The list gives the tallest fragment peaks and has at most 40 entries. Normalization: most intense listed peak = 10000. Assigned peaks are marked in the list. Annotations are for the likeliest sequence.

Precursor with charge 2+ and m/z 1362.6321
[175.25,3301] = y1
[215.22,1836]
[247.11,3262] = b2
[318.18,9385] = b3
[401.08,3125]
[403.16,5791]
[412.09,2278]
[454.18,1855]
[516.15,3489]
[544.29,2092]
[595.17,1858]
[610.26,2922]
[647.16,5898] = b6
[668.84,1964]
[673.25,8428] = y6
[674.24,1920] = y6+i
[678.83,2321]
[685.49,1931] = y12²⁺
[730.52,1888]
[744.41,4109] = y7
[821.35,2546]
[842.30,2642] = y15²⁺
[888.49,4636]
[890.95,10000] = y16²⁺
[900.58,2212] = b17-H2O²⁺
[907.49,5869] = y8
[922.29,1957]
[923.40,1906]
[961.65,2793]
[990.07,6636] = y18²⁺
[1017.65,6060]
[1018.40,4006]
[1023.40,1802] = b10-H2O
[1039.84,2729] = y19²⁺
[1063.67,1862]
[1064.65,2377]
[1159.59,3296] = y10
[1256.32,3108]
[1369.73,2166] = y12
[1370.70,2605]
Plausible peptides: {"MDAITDVPTPANEPIHDYAPGSQER": 0.99}
Modifications: none; Precursor mass error: -0.0 ppm; Share of listed intensity explained: 54%; Protein: L-glutamate gamma-semialdehyde dehydrogenase (rocA, I7GET1); Location: 1-25; Protein's organism: Mycolicibacterium smegmatis; Residues whose order the peaks leave open: M1-D2, I4-D6, P8-T9, A11-E13, P14-I15, H16-D17, P20-E24

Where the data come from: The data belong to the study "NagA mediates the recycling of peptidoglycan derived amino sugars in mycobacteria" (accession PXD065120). The sample was prepared from Mycolicibacterium smegmatis. Enzyme: trypsin. The peptides were measured on Orbitrap Fusion. Low-resolution MS/MS; allow 0.5 m/z on fragment masses.